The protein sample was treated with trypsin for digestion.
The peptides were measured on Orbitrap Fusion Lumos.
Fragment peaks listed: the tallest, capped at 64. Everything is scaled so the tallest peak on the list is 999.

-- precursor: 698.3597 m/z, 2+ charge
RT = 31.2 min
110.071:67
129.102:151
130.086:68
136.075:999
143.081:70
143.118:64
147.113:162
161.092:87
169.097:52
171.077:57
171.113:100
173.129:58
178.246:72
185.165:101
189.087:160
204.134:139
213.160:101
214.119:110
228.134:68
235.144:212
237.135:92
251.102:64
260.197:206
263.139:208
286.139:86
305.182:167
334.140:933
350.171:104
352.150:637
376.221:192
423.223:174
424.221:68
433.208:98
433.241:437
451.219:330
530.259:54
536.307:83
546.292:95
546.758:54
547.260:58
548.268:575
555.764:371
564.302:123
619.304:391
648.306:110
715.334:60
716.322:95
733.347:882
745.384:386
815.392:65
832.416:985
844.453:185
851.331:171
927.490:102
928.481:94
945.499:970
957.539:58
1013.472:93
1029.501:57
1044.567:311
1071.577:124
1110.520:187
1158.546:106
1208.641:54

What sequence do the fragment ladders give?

Neutral precursor mass: 1394.705 Da, from m/z 698.3597 at charge 2+.

In the y series, reading runs from the C-terminus and begins at water plus a proton (19.018):
y1 147.113: +128.095 = K
y2 204.134: +57.021 = G
y3 305.182: +101.048 = T
y4 376.221: +71.039 = A
y5 433.241: +57.020 = G
y6 548.268: +115.027 = a mass that would fit D
y7 619.304: +71.036 = A
y8 733.347: +114.043 = N
y9 832.416: +99.069 = V
y10 945.499: +113.083 = L/I
y11 1044.567: +99.068 = V
Remainder from the last y ion to MH+: 351.15 = a stretch that the mass alone does not identify

In the b series, reading runs from the N-terminus and begins at a proton (1.007):
b2 189.087: +188.080 = a gap that fits G + M, or S + T (order open)
b3 352.150: +163.063 = Y
b4 451.219: +99.069 = V
b5 564.302: +113.083 = L/I

Partial sequence: [188.080]YVLVNA[115.027]GATGK. Mass does not tell L from I, so L stands for either.

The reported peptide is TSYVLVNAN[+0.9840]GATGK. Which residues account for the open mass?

188.080 Da is TS, whose residues add up to 188.080.
115.027 Da is N[+0.9840], whose residues add up to 115.027.
Its calculated mass is 1394.704 Da, and the precursor gives 1394.705.

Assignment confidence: 99%
Explained peaks:
y1-H2O 129.102
y1-NH3 130.086
imm(Y) 136.075
y1 147.113
a2 161.092
b2-H2O 171.077
internal VL-CO 185.165
b2 189.087
y2 204.134
internal VL 213.160
internal VN 214.119
internal YV-CO 235.144
internal SY 251.102
internal YV 263.139
y3 305.182
b3-H2O 334.140
internal SYV 350.171
b3 352.150
y4 376.221
a4 423.223
b4-H2O 433.208
y5 433.241
b4 451.219
y6-H2O 530.259
a5 536.307
b5-H2O 546.292
y6 548.268
b5 564.302
y7 619.304
y8-H2O 715.334
y8-NH3 716.322
y8 733.347
y9-NH3 815.392
y9 832.416
y10-H2O 927.490
y10-NH3 928.481
y10 945.499
y11 1044.567